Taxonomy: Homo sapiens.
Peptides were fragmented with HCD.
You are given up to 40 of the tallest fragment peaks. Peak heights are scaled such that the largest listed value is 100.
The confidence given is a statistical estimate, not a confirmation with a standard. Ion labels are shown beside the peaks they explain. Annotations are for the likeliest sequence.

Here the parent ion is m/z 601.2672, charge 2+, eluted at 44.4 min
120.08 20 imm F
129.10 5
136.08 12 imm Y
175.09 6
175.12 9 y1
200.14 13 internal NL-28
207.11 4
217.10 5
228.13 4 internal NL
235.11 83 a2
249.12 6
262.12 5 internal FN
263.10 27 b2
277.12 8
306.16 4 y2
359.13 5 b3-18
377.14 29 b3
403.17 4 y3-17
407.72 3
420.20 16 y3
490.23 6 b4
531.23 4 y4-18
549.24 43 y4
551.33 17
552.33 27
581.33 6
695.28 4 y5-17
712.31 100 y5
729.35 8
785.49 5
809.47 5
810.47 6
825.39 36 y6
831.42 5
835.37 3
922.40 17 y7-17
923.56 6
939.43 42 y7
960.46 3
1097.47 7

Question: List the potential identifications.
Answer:
  DFNLYENMR: 99%

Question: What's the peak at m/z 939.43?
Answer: m/z 939.43 = y7; the last 7 residues (NLYENMR), charge 1+.